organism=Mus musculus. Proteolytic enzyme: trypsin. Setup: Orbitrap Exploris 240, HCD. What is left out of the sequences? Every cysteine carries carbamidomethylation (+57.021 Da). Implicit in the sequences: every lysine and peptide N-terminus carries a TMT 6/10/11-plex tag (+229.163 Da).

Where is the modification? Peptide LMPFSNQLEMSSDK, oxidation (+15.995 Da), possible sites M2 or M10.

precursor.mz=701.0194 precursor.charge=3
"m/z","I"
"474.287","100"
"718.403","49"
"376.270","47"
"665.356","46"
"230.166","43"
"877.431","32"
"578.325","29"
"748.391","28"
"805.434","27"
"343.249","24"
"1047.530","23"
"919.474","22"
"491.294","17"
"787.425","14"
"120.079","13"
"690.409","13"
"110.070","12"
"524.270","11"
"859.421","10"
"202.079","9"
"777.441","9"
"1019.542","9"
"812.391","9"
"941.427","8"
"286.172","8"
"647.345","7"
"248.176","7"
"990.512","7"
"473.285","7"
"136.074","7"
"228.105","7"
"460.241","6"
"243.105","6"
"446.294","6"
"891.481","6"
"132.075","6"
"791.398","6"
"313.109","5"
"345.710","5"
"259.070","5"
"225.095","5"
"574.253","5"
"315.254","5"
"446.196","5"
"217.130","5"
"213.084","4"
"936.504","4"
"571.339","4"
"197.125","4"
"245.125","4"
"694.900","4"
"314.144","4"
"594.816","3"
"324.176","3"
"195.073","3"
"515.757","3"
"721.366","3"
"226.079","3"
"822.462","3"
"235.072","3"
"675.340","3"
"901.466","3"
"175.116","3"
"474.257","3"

Putting the modification on M10 matches b2 at 474.287, b4 at 718.403 and b5 at 805.434; putting it on M2 does not. It is on M10, making the peptide LMPFSNQLEM[+15.9949]SSDK.

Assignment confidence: firm, 99%
Fragment annotation: 120.079 = F immonium | 202.079 = int SN | 217.130 = int PF-CO | 230.166 = cleaved tag | 235.072 = int M[+15.9949]S | 243.105 = int NQ | 245.125 = int PF | 315.254 = a1 | 324.176 = y4-H2O^2+ | 343.249 = b1 | 376.270 = y1 | 446.196 = int PFSN | 446.294 = a2 | 473.285 = y2-H2O | 474.287 = b2 | 491.294 = y2 | 571.339 = b3 | 574.253 = int PFSNQ | 578.325 = y3 | 647.345 = y4-H2O | 665.356 = y4 | 690.409 = a4 | 718.403 = b4 | 748.391 = y5-CH4SO | 777.441 = a5 | 787.425 = b5-H2O | 805.434 = b5 | 812.391 = y5 | 877.431 = y6-CH4SO | 891.481 = a6 | 901.466 = b6-H2O | 919.474 = b6 | 941.427 = y6 | 990.512 = y7-CH4SO | 1019.542 = a7 | 1047.530 = b7